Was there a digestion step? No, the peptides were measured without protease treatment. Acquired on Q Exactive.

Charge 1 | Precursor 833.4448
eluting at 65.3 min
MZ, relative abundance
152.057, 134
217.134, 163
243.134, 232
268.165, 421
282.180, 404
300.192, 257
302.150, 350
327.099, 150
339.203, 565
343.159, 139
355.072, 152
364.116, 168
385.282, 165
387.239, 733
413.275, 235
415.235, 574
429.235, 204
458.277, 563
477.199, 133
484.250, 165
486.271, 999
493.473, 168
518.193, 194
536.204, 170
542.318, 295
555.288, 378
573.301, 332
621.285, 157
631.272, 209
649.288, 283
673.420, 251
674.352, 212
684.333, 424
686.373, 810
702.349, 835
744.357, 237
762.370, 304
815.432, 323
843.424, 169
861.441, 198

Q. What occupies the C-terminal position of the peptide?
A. L/I, that is, leucine or isoleucine.

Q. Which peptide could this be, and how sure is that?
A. FPGLASEL (confidence 99%)

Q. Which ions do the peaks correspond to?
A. 217.13 a2 | 243.13 y2-H2O | 268.17 internal PGL | 302.15 b3 | 339.20 internal PGLA | 387.24 a4 | 415.24 b4 | 458.28 a5 | 486.27 b5 | 555.29 b6-H2O | 573.30 b6 | 674.35 a7 | 684.33 b7-H2O | 686.37 y7 | 702.35 b7 | 815.43 p-H2O

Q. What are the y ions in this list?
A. y7.

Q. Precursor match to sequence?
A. Error +5.3 ppm vs. calculated m/z 833.4403.